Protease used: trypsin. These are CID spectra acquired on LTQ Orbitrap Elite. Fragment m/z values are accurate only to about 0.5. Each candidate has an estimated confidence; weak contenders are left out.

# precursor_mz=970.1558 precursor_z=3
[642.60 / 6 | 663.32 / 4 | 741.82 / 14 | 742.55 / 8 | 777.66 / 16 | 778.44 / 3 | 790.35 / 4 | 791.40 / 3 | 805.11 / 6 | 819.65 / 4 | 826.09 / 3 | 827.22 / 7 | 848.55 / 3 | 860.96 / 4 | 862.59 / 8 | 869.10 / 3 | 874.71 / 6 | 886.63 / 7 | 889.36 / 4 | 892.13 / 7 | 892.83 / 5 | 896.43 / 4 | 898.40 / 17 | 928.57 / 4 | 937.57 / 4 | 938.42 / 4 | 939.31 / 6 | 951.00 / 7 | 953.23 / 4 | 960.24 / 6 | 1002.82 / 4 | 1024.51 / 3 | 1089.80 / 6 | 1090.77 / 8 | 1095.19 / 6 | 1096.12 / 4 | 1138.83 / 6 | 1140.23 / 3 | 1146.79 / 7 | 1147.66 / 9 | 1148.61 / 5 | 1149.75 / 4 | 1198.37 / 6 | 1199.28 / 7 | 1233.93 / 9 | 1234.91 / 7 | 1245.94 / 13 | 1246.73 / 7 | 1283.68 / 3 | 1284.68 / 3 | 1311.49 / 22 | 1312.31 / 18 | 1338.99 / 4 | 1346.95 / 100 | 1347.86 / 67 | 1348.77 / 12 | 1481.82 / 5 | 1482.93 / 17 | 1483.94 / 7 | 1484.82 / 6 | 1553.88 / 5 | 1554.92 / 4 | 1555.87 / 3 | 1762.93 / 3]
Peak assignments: none
ID: not identified